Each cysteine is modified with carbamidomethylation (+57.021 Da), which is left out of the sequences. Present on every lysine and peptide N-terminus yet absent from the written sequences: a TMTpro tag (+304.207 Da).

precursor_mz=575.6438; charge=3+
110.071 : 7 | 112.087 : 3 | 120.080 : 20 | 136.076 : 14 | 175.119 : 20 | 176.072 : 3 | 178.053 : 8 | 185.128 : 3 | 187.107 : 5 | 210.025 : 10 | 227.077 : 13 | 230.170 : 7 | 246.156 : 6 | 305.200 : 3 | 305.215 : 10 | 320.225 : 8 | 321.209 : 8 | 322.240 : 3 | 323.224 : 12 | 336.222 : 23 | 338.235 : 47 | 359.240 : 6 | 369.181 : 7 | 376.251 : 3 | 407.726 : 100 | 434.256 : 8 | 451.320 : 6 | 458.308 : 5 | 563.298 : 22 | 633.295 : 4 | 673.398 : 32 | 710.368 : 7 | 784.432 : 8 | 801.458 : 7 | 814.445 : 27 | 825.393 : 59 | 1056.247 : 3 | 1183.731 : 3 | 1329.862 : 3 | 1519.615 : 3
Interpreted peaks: 112.09 imm. R-NH3, 120.08 imm. F, 175.12 y1, 246.16 y2, 305.22 tag ion, 359.24 y3, 434.26 b1, 458.31 y4, 563.30 b2, 673.40 y6, 710.37 b3, 784.43 y7-NH3, 801.46 y7, 825.39 b4
Possible peptides:
1. EEFDVQSQVLAR: 0.99
PTMs: only the fixed ones | Molecular formula: C69[13C]7H122N18[15N]2O25 | Monoisotopic mass: 1723.9066 Da | Mass error: +1.7 ppm | Share of listed intensity explained: 39% | Bonds covered: 10 of 11 | Precursor neutral mass: 1723.910 Da | Order not fixed by the main ion series: S7-Q8

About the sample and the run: The enzyme used for digestion was trypsin. Data were collected on Orbitrap Exploris 480. Fragments with a clear isotope pattern were recalculated as singly charged ions.